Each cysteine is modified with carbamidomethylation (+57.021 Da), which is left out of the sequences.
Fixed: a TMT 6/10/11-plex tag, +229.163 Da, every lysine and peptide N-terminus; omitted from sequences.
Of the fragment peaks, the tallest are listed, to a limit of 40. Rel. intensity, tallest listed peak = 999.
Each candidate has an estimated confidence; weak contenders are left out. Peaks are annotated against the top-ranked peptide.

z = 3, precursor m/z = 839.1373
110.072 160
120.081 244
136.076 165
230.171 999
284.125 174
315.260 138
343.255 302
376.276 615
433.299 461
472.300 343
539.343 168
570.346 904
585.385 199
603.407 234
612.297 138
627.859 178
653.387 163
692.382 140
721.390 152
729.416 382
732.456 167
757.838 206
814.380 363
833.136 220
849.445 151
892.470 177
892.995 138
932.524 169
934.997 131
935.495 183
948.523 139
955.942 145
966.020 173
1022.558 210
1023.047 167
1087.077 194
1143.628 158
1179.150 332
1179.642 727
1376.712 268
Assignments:
120.081: F immonium
136.076: Y immonium
230.171: whole tag
315.260: a_1
343.255: b_1
376.276: y_1
472.300: b_2
539.343: y_2
570.346: y_5^2+
585.385: b_3
627.859: y_6^2+
653.387: y_3
692.382: y_7^2+
732.456: b_4
833.136: precursor-H2O^3+
892.470: y_11^2+
948.523: b_6
966.020: y_12^2+
1022.558: y_13^2+
1087.077: y_14^2+
1376.712: b_10
Match: LELFSELAEDKENYK
ID confidence: almost certain
Modified residues: only the fixed ones
Formula: C106[13C]12H186N21[15N]3O35
Calculated mass: 2514.3826 Da
Precursor mass error: +3.0 ppm
Matched intensity: 57%
Backbone bonds with an ion: 11 of 14
Source protein: Heat shock protein HSP 90-beta (Hsp90ab1, P34058)
Residues: 413-427
Protein's organism: Rattus norvegicus
Precursor neutral mass: 2514.390 Da
Specificity: one end was not made by the enzyme

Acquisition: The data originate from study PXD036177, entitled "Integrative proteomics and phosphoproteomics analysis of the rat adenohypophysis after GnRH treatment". Organism: Rattus norvegicus. The study asks how gonadotropin-releasing hormone (GnRH) stimulation changes protein abundance and protein phosphorylation in the rat adenohypophysis, in relation to FSH synthesis and secretion. Male rats received a GnRH analog (gonadorelin) or served as negative controls, three pooled replicates per group. Samples were TMT-labelled, combined, fractionated by high-pH HPLC and analysed for the proteome and an IMAC-enriched phosphoproteome. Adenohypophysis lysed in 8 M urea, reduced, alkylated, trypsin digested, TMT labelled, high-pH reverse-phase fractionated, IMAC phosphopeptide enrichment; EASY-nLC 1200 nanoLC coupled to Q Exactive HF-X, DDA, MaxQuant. Sample details: material: adenohypophysis; multiplexed conditions: negative control and GnRH (gonadorelin) treated. Digestion was done with trypsin. Fragmentation was carried out by HCD.